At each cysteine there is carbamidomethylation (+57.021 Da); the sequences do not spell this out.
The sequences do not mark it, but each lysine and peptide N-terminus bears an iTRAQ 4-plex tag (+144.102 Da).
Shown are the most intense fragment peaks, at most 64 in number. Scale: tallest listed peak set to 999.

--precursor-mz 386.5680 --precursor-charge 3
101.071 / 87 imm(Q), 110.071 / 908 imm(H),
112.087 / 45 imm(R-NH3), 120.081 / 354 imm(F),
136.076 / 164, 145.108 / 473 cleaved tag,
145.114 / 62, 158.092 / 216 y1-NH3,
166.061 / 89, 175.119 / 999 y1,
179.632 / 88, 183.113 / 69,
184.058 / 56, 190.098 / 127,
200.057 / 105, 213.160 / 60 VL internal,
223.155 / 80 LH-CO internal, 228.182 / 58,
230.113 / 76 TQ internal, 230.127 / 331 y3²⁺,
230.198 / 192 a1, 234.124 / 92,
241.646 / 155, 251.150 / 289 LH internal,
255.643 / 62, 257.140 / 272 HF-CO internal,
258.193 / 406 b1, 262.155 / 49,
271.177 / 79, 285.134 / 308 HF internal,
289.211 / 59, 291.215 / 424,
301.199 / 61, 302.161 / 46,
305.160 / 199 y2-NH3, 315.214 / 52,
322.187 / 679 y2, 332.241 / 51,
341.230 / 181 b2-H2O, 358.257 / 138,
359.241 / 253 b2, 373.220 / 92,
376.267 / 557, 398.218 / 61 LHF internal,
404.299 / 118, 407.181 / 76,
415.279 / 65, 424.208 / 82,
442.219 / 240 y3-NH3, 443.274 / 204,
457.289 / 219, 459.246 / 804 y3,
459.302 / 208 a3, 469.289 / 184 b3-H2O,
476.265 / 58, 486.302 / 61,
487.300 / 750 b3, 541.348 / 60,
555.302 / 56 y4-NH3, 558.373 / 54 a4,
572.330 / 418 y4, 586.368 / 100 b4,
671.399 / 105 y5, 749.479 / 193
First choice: ITQVLHFR
Confidence: 99%
Mods: only the fixed ones | Molecular formula: C51[13C]3H88N15[15N]O12 | Calculated mass: 1156.6839 Da | Precursor error: -1.5 ppm | Intensity explained: 71%

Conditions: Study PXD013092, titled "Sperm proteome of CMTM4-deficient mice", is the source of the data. Source species: Mus musculus. Conditions of this sample: material: sperm; itraq mix: Cmtm4 knockout and wild type. Proteins were subjected to digestion with trypsin. Acquisition instrument: Q Exactive.